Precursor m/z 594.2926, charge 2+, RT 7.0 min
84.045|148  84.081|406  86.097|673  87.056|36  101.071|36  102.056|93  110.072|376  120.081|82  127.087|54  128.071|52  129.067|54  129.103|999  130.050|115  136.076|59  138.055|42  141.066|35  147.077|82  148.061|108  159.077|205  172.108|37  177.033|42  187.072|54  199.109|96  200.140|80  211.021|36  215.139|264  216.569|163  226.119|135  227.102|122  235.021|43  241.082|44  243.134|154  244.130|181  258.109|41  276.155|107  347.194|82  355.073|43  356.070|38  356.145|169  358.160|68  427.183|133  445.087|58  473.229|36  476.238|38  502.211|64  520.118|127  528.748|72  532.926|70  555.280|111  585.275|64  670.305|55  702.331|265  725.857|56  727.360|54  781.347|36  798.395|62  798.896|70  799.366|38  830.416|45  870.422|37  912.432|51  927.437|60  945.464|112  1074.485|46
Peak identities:
148.061  y1+ +E
276.155  y2+ +K
347.194  y3+ +A
476.238  y4+ +E
702.331  y6+ +PE
830.416  y7+ +K
945.464  y8+ +D
473.229  y8++
1074.485  y9+ +E
243.134  b2+ +IE
358.160  b3+ +D
912.432  b8+
130.050  y1-H2O+
927.437  y8-H2O+
528.748  y9-H2O++
215.139  a2+
356.145  PEE internal
427.183  PEEA internal
555.280  PEEAK internal
84.045  immonium E-H2O
84.081  immonium K-NH3
86.097  immonium L/I
102.056  immonium E
Candidate: IEDKPEEAKE (secure, 99%)
Elemental formula: C50H82N12O21 | Calculated monoisotopic mass: 1186.5717 Da | Mass error: -0.9 ppm | Explained intensity: 45% | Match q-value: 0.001 | Source protein: Uncharacterized protein (HERILL_LOCUS12798, A0A7R8YZB4) | Species: Hermetia illucens | Order not shown by the fragments: P5-E6

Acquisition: The specimen is from Hermetia illucens. Sample conditions: material: whole larvae; time: fifth-instar larvae, 24 h after challenge; treatment: untreated control; extract: 8 M urea lysate, ultrafiltration filtrate (peptides). Digestion: none; peptides measured without protease treatment. Data were collected with HCD fragmentation on Q Exactive HF-X.